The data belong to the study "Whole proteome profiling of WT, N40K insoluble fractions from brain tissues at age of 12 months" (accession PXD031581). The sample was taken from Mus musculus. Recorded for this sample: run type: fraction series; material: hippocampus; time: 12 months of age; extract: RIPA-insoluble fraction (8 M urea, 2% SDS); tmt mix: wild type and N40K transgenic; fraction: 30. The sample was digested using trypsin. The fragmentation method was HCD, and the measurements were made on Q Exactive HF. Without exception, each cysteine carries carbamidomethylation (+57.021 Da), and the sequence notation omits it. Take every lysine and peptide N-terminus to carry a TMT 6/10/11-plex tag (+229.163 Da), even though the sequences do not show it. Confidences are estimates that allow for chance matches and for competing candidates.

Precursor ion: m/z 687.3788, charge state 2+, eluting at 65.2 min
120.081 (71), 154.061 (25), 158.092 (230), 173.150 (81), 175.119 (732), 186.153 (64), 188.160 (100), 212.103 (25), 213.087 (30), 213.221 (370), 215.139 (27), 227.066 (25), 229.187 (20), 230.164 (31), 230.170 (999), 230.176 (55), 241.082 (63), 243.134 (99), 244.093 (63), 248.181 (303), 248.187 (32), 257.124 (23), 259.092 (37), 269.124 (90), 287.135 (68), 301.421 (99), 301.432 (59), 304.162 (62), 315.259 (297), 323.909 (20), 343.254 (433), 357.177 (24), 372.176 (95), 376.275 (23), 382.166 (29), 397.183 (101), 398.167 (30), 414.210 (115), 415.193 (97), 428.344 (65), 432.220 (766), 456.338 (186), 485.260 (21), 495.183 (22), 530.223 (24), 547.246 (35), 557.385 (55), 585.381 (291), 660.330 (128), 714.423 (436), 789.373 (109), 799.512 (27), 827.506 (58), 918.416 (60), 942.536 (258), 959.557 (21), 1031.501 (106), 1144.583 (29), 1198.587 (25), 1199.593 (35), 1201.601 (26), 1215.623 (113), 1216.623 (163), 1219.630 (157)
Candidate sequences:
- LLEELDQER 99%
Mods: only the fixed ones
Backbone bonds with an ion: 8 of 8
Source protein: Adenomatous polyposis coli protein 2 (Apc2, Q9Z1K7)
Protein's organism: Mus musculus
Residues whose order the peaks leave open: none
Matched peaks:
230.170  intact tag
432.220  y3
175.119  y1
714.423  b4
343.254  b1
315.259  a1
585.381  b3
942.536  b6
158.092  y1-NH3
456.338  b2
660.330  y5
414.210  y3-H2O
789.373  y6
1031.501  y8
243.134  int(LE)
415.193  y3-NH3
372.176  int(LEE)
287.135  y2-NH3
428.344  a2
244.093  int(DQ)
241.082  int(EE-H2O)
304.162  y2
918.416  y7
827.506  b5
557.385  a3
259.092  int(EE)
547.246  y4
215.139  int(LE-CO)
799.512  a5
530.223  y4-NH3
357.177  int(LDQ)
485.260  int(LEEL)